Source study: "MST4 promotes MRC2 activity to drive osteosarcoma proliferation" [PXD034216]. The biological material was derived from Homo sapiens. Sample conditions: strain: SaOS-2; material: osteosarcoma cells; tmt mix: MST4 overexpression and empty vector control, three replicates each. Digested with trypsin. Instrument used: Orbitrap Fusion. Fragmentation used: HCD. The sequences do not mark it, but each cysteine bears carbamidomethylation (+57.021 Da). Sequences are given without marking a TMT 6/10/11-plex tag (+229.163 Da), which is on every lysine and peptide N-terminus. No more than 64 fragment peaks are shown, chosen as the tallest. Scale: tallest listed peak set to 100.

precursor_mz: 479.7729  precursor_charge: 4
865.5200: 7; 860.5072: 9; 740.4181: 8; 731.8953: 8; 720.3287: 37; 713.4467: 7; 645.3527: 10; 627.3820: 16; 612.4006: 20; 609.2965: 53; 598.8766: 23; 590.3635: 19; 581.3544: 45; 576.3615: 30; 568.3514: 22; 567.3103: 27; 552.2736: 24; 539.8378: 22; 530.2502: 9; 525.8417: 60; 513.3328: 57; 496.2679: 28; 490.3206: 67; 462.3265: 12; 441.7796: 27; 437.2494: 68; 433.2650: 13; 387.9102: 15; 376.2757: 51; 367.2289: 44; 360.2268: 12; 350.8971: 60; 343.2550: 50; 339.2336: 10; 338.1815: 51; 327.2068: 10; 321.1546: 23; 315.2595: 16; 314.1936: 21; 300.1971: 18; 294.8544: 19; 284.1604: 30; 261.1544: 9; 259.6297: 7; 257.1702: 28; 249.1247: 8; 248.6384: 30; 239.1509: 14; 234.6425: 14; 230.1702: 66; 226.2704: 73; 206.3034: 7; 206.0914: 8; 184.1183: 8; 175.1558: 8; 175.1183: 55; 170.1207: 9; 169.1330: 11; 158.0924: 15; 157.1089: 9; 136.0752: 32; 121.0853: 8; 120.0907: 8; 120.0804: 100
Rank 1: LFHVRPVTQGDVYR, near certain, 99%
Modified residues: only the fixed ones
Calculated mass: 1915.0631 Da
Explained intensity: 55%
Bond coverage: 12 of 13
Organism: Homo sapiens
Neutral mass: 1915.062 Da
What each peak is: {"imm F": 120.0804, "imm F iso1": 121.0853, "imm Y": 136.0752, "y(1)-H2O": 157.1089, "y(1)-NH3": 158.0924, "y(1)": 175.1183, "tag ion": 230.1702, "b(5)^3+": 294.8544, "b(3)^2+": 314.1936, "a(1)": 315.2595, "y(2)-NH3": 321.1546, "b(6)^3+": 327.2068, "y(2)": 338.1815, "b(1)": 343.2550, "b(7)^3+": 360.2268, "b(5)-NH3^2+": 433.2650, "y(3)": 437.2494, "b(5)^2+": 441.7796, "a(2)": 462.3265, "b(2)": 490.3206, "b(7)^2+": 539.8378, "y(4)": 552.2736, "b(8)-H2O^2+": 581.3544, "b(8)^2+": 590.3635, "y(5)": 609.2965, "b(3)": 627.3820, "y(11)^2+": 645.3527, "y(6)-NH3": 720.3287, "b(11)-NH3^2+": 731.8953, "b(11)^2+": 740.4181, "b(5)-NH3": 865.5200}